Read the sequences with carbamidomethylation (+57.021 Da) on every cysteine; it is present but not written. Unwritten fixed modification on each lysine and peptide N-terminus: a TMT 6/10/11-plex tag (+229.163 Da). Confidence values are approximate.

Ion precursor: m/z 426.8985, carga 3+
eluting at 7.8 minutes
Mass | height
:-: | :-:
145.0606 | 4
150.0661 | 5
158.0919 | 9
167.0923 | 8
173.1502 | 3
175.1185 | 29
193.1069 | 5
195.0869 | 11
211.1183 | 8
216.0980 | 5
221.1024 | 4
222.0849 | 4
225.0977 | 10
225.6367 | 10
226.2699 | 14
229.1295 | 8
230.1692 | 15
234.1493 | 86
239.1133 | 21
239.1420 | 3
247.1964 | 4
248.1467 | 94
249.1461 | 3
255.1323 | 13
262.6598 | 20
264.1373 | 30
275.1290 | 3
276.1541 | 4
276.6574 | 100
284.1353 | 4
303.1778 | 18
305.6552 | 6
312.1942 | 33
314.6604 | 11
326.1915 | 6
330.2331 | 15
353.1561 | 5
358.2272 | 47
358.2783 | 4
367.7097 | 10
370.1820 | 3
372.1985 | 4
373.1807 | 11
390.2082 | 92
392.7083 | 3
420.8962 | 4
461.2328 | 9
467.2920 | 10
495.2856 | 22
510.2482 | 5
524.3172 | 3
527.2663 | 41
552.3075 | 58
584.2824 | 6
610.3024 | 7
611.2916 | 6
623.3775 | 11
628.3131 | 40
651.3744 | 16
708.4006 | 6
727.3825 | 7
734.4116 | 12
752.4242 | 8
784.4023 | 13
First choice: QHGVTHSGAR (confidence 99%)
Modified residues: only the fixed ones
Molecular formula: C50[13C]4H88N19[15N]O16
Calculated monoisotopic mass: 1277.6792 Da
Precursor mass error: -4.3 ppm
Intensity explained: 80%
Backbone bonds with an ion: 8 of 9
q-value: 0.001
From protein: Zinc finger protein 579 (ZNF579, Q8NAF0)
Location: 401-410
Protein's organism: Homo sapiens
Residues whose order the peaks leave open: G8-A9
Assignments: 145.0606 is SG internal, 158.0919 is y1-NH3, 167.0923 is HG-CO internal, 175.1185 is y1, 195.0869 is HG internal, 211.1183 is TH-CO internal, 216.0980 is SGA internal, 221.1024 is TH-H2O internal, 225.0977 is HS internal, 229.1295 is y2-NH3, 230.1692 is whole tag, 239.1133 is TH internal, 239.1420 is b2-H2O(2+), 248.1467 is b2(2+), 255.1323 is y5-H2O(2+), 264.1373 is y5(2+), 276.6574 is b3(2+), 303.1778 is y3, 305.6552 is y6-H2O(2+), 314.6604 is y6(2+), 326.1915 is b4(2+), 330.2331 is a1, 353.1561 is HSGA internal, 358.2272 is b1, 367.7097 is b5-H2O(2+), 372.1985 is y4-H2O, 373.1807 is y4-NH3, 390.2082 is y4, 392.7083 is y8(2+), 420.8962 is precursor-H2O(3+), 461.2328 is y9(2+), 467.2920 is a2, 495.2856 is b2, 524.3172 is a3, 527.2663 is y5, 552.3075 is b3, 610.3024 is y6-H2O, 611.2916 is y6-NH3, 623.3775 is a4, 628.3131 is y6, 651.3744 is b4, 727.3825 is y7, 734.4116 is b5-H2O, 752.4242 is b5, 784.4023 is y8

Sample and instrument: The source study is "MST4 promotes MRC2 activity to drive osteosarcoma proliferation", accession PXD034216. Sample from Homo sapiens. Sample details: strain: SaOS-2; material: osteosarcoma cells; tmt mix: MST4 overexpression and empty vector control, three replicates each. Protein digestion was performed with trypsin. Mass spectrometer: Orbitrap Fusion. Fragmentation method: HCD.